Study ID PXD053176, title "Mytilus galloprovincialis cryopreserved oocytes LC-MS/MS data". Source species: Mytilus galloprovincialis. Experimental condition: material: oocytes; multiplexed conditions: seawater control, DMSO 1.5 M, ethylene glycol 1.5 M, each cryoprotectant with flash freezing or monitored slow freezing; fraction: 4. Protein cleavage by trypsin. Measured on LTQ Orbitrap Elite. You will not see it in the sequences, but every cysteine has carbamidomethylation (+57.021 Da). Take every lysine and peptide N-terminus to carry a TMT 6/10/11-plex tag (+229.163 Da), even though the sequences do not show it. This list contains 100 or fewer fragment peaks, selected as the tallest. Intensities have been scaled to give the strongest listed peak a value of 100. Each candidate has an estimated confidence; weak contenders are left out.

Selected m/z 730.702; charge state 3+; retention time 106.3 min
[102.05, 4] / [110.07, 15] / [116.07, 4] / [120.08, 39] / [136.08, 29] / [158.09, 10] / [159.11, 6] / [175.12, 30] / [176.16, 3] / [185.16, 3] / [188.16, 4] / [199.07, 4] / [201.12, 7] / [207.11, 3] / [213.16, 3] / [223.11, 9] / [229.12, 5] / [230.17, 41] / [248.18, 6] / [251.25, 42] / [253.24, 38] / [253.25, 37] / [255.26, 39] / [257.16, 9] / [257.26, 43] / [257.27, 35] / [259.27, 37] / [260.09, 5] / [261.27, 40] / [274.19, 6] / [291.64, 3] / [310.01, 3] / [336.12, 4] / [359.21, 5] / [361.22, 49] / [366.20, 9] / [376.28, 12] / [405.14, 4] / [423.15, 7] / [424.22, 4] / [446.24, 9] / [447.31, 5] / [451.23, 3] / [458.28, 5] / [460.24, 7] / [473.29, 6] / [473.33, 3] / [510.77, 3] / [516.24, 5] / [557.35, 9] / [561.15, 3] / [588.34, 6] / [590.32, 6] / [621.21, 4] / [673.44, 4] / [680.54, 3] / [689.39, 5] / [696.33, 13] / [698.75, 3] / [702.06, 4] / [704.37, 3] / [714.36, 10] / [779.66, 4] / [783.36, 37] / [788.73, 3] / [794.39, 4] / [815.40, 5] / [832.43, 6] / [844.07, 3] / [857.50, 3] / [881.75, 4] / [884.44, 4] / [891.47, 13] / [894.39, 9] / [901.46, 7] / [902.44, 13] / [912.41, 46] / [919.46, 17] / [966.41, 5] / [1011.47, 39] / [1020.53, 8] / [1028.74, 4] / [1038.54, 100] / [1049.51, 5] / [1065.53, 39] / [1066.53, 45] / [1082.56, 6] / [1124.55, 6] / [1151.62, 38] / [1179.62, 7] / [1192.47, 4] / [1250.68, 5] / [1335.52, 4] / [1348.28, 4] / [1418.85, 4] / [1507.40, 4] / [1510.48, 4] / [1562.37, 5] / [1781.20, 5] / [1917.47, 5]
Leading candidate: ERTDTSFIVESYGDSVR
Match confidence: 0.99
Elemental formula: C91[13C]4H149N24[15N]O34 | Calculated mass: 2189.0803 Da | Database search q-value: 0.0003 | Species: Mytilus galloprovincialis
Labelled peaks: 175.12 is y1, 274.19 is y2, 361.22 is y3, 696.33 is y6, 783.36 is y7, 912.41 is y8, 1011.47 is y9, 1124.55 is y10, 359.21 is b1, 366.20 is b4++, 832.43 is b5, 919.46 is b6, 460.24 is b6++, 1066.53 is b7, 1179.62 is b8, 590.32 is b8++, 704.37 is b10++, 158.09 is y1-NH3, 257.16 is y2-NH3, 516.24 is y5-NH3, 894.39 is y8-H2O, 714.36 is b4-NH3, 815.40 is b5-NH3, 901.46 is b6-H2O, 902.44 is b6-NH3, 451.23 is b6-H2O++, 1049.51 is b7-NH3, 891.47 is a6, 1038.54 is a7, 1151.62 is a8, 260.09 is GDS internal, 336.12 is YGD internal, 423.15 is SYGD internal, 102.05 is immonium E, 120.08 is immonium F, 136.08 is immonium Y, 230.17 is tag ion